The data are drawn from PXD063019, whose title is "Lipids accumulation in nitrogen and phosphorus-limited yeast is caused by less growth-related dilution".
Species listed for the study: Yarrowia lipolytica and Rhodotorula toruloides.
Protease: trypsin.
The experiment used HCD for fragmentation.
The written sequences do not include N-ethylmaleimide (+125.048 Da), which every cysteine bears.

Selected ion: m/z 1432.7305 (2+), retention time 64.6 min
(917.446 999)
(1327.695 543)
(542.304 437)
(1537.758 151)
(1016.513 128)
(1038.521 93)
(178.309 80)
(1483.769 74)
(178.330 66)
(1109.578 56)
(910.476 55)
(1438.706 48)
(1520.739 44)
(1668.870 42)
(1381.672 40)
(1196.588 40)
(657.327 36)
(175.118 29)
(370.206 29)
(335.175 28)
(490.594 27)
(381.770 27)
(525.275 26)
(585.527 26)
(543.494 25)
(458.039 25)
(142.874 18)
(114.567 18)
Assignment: AAAAQLQQQQASGQGVPTLVPYDPAQAR [0.90]
Mods: none
Calculated mass: 2863.4577 Da
Observed mass: 2863.446 Da
Order not shown by the fragments: A1-Q9, G13-Q14, P17-L19, P21-Y22, P24-A27
Annotation: {"y1": 175.118, "y5": 542.304, "y6": 657.327, "y8": 917.446, "y9": 1016.513, "y12": 1327.695, "y14": 1483.769, "y16": 1668.870, "b9": 910.476, "b10": 1038.521, "b11": 1109.578, "b12": 1196.588, "b14": 1381.672, "b15": 1438.706, "b16": 1537.758, "y5-NH3": 525.275, "b16-NH3": 1520.739, "internal-QLQ": 370.206}